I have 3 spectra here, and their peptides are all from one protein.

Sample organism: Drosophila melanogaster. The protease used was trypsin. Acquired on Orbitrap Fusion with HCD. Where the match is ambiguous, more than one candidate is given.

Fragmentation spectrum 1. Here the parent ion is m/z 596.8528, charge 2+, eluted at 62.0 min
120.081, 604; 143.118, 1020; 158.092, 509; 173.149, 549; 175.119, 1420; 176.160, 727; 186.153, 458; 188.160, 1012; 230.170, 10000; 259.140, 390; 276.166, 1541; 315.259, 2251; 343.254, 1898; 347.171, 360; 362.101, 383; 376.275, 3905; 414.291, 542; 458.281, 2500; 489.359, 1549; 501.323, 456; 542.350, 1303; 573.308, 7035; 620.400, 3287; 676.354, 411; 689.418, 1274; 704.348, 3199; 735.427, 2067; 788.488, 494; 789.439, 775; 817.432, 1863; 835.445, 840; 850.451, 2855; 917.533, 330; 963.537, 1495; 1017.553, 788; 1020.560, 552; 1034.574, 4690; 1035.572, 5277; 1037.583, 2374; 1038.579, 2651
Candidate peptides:
#1 [+229.1629]-IAQFVETR	90%
Peak labels:
120.081, 604 (imm. F); 143.118, 1020 (n/a); 158.092, 509 (y1-NH3); 173.149, 549 (n/a); 175.119, 1420 (y1); 176.160, 727 (n/a); 186.153, 458 (n/a); 188.160, 1012 (n/a); 230.170, 10000 (tag ion); 259.140, 390 (y2-NH3); 276.166, 1541 (y2); 315.259, 2251 (a1); 343.254, 1898 (b1); 347.171, 360 (internal AQF); 362.101, 383 (n/a); 376.275, 3905 (n/a); 414.291, 542 (b2); 458.281, 2500 (n/a); 489.359, 1549 (n/a); 501.323, 456 (n/a); 542.350, 1303 (b3); 573.308, 7035 (n/a); 620.400, 3287 (n/a); 676.354, 411 (n/a); 689.418, 1274 (b4); 704.348, 3199 (n/a); 735.427, 2067 (n/a); 788.488, 494 (b5); 789.439, 775 (n/a); 817.432, 1863 (n/a); 835.445, 840 (n/a); 850.451, 2855 (n/a); 917.533, 330 (b6); 963.537, 1495 (n/a); 1017.553, 788 (n/a); 1020.560, 552 (n/a); 1034.574, 4690 (n/a); 1035.572, 5277 (n/a); 1037.583, 2374 (n/a); 1038.579, 2651 (n/a)

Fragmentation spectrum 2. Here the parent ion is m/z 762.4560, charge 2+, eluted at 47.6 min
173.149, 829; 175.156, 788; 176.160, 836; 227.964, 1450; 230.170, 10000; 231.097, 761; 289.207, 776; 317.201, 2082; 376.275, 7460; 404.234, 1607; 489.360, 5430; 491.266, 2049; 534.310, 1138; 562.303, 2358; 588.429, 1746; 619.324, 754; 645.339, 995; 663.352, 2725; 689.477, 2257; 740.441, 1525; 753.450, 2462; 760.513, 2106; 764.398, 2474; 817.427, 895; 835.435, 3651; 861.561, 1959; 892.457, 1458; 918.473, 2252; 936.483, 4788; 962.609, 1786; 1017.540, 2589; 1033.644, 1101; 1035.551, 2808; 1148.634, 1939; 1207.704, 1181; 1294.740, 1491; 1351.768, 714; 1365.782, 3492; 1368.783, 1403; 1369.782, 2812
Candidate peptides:
#1 [+229.1629]-SSSATTATVLK[+229.1629]	99%
Peak labels:
173.149, 829 (n/a); 175.156, 788 (n/a); 176.160, 836 (n/a); 227.964, 1450 (n/a); 230.170, 10000 (tag ion); 231.097, 761 (n/a); 289.207, 776 (a1); 317.201, 2082 (b1); 376.275, 7460 (y1); 404.234, 1607 (b2); 489.360, 5430 (y2); 491.266, 2049 (b3); 534.310, 1138 (a4); 562.303, 2358 (b4); 588.429, 1746 (y3); 619.324, 754 (n/a); 645.339, 995 (b5-H2O); 663.352, 2725 (b5); 689.477, 2257 (y4); 740.441, 1525 (n/a); 753.450, 2462 (precursor-H2O++); 760.513, 2106 (y5); 764.398, 2474 (b6); 817.427, 895 (b7-H2O); 835.435, 3651 (b7); 861.561, 1959 (y6); 892.457, 1458 (n/a); 918.473, 2252 (b8-H2O); 936.483, 4788 (b8); 962.609, 1786 (y7); 1017.540, 2589 (b9-H2O); 1033.644, 1101 (y8); 1035.551, 2808 (b9); 1148.634, 1939 (b10); 1207.704, 1181 (y10); 1294.740, 1491 (n/a); 1351.768, 714 (n/a); 1365.782, 3492 (n/a); 1368.783, 1403 (n/a); 1369.782, 2812 (n/a)

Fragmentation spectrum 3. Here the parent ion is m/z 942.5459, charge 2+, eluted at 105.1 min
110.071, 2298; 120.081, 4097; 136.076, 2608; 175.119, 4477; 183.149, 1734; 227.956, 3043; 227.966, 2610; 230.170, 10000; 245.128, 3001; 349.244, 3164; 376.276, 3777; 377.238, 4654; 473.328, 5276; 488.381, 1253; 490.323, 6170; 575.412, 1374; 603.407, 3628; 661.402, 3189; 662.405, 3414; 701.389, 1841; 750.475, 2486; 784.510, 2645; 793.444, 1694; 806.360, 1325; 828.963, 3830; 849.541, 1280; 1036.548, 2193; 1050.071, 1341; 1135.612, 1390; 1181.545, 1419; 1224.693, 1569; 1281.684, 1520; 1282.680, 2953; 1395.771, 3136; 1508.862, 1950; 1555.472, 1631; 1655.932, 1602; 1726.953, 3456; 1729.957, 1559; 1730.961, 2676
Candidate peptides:
#1 [+229.1629]-FLLFVSSAEPILYR	99%
Peak labels:
110.071, 2298 (n/a); 120.081, 4097 (imm. F); 136.076, 2608 (imm. Y); 175.119, 4477 (y1); 183.149, 1734 (n/a); 227.956, 3043 (n/a); 227.966, 2610 (n/a); 230.170, 10000 (tag ion); 245.128, 3001 (n/a); 349.244, 3164 (a1); 376.276, 3777 (n/a); 377.238, 4654 (b1); 473.328, 5276 (n/a); 488.381, 1253 (n/a); 490.323, 6170 (b2); 575.412, 1374 (a3); 603.407, 3628 (b3); 661.402, 3189 (y5); 662.405, 3414 (n/a); 701.389, 1841 (n/a); 750.475, 2486 (b4); 784.510, 2645 (n/a); 793.444, 1694 (n/a); 806.360, 1325 (n/a); 828.963, 3830 (n/a); 849.541, 1280 (b5); 1036.548, 2193 (n/a); 1050.071, 1341 (n/a); 1135.612, 1390 (n/a); 1181.545, 1419 (n/a); 1224.693, 1569 (n/a); 1281.684, 1520 (y11); 1282.680, 2953 (n/a); 1395.771, 3136 (n/a); 1508.862, 1950 (n/a); 1555.472, 1631 (n/a); 1655.932, 1602 (n/a); 1726.953, 3456 (n/a); 1729.957, 1559 (n/a); 1730.961, 2676 (n/a)

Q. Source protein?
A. Aladin (Aladin, Q9W351).

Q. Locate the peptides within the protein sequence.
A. IAQFVETR (126-133), SSSATTATVLK (167-177), FLLFVSSAEPILYR (330-343).

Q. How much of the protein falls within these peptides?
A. 7% coverage, from 33 of 466 residues.